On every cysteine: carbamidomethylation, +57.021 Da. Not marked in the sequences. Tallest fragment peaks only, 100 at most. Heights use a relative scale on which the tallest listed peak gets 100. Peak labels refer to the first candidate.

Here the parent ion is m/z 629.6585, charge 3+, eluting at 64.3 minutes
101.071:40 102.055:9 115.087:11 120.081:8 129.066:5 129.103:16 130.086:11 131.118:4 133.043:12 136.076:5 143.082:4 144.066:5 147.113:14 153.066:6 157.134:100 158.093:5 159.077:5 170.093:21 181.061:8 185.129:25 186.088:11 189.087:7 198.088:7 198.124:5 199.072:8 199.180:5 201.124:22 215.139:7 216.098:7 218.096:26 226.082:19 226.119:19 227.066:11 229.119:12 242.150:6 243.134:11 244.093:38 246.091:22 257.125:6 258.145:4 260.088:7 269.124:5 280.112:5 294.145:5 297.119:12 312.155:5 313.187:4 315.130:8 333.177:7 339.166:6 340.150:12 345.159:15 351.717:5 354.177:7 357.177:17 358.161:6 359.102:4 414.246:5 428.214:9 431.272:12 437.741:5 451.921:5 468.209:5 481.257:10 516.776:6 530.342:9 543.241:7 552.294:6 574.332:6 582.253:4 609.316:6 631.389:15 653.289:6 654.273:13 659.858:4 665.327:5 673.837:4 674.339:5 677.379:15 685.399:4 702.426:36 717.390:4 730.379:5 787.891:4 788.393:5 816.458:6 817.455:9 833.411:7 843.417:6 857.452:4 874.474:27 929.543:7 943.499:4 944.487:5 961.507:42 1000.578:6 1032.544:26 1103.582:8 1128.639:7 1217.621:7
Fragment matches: 101.071 -> immonium Q | 102.055 -> immonium E | 115.087 -> int. AA-CO | 129.103 -> y1-H2O | 130.086 -> y1-NH3 | 143.082 -> int. AA | 147.113 -> y1 | 157.134 -> a2 | 158.093 -> int. NA-CO | 159.077 -> int. AS | 185.129 -> b2 | 186.088 -> int. NA | 198.088 -> int. ASG-H2O | 201.124 -> int. TV | 215.139 -> int. LE-CO | 216.098 -> int. ASG | 229.119 -> int. DL | 242.150 -> int. LQ | 243.134 -> int. LE | 244.093 -> int. QD | 257.125 -> int. NAA | 258.145 -> y2-NH3 | 260.088 -> int. SGD | 297.119 -> int. ENA-H2O | 313.187 -> b3 | 315.130 -> int. ENA | 340.150 -> int. DLE-H2O | 351.717 -> y6++ | 357.177 -> int. LQD | 358.161 -> int. DLE | 414.246 -> y3-NH3 | 428.214 -> b4 | 431.272 -> y3 | 437.741 -> y8++ | 481.257 -> y9++ | 516.776 -> y10++ | 530.342 -> y4 | 552.294 -> y11++ | 609.316 -> y12++ | 631.389 -> y5 | 665.327 -> y13-NH3++ | 673.837 -> y13++ | 674.339 -> y13++ 13C | 685.399 -> y6-NH3 | 702.426 -> y6 | 730.379 -> y14++ | 787.891 -> y15++ | 788.393 -> y15++ 13C | 817.455 -> y7 | 857.452 -> y8-NH3 | 874.474 -> y8 | 943.499 -> y9-H2O | 944.487 -> y9-NH3 | 961.507 -> y9 | 1032.544 -> y10 | 1103.582 -> y11 | 1217.621 -> y12
Best match: ALQDLENAASGDATVRQK
Assignment confidence: almost certain
Formula: C77H131N25O30; Theoretical neutral mass: 1885.9494 Da; Source protein: Regulation of nuclear pre-mRNA domain-containing protein 1B (Rprd1b, Q9CSU0); Protein positions: 183-200; Taxon: Mus musculus

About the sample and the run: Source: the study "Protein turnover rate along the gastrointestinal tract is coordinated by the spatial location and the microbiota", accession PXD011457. organism=Mus musculus. The protease here was trypsin. Fragmentation method: HCD.